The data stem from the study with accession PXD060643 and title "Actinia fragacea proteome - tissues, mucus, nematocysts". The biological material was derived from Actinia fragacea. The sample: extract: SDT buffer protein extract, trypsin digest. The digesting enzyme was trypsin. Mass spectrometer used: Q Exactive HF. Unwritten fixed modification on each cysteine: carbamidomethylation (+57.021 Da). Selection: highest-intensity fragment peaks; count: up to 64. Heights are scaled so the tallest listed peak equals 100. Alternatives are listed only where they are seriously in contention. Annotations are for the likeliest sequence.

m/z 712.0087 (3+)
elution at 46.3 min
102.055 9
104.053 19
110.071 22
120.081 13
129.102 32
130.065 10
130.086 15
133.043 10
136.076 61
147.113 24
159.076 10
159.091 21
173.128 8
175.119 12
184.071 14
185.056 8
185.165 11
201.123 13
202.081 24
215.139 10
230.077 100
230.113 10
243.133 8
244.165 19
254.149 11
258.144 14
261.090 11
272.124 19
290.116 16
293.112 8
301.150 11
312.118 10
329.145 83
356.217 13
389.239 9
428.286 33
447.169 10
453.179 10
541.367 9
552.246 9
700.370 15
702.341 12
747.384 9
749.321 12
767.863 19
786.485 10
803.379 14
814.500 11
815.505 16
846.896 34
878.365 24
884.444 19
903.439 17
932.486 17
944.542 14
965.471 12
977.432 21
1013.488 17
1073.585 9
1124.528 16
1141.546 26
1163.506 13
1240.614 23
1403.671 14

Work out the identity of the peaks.
| m/z | ion |
|---|---|
| 147.113 | y1 |
| 389.239 | y3 |
| 747.384 | y6 |
| 884.444 | y7 |
| 1013.488 | y8 |
| 1141.546 | y9 |
| 1240.614 | y10 |
| 1403.671 | y11 |
| 702.341 | y11++ |
| 767.863 | y12++ |
| 803.379 | y13++ |
| 846.896 | y14++ |
| 903.439 | y15++ |
| 230.077 | b2 |
| 329.145 | b3 |
| 129.102 | y1-H2O |
| 130.086 | y1-NH3 |
| 258.144 | y2-H2O |
| 1124.528 | y9-NH3 |
| 312.118 | b3-NH3 |
| 202.081 | a2 |
| 301.150 | a3 |
| 159.076 | int. SA |
| 173.128 | int. IS-CO |
| 201.123 | int. IS |
| 215.139 | int. EL-CO |
| 230.113 | int. QT |
| 243.133 | int. EL |
| 290.116 | int. SAM |
| 453.179 | int. SAMY |
| 102.055 | Imm-E |
| 104.053 | Imm-M |
| 110.071 | Imm-H |
| 136.076 | Imm-Y |

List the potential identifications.
NDVISAMYVQEHQTELEK, near certain

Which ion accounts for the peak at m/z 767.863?
What appears at m/z 767.863 is y12++, namely the last 12 residues (MYVQEHQTELEK), charge 2+.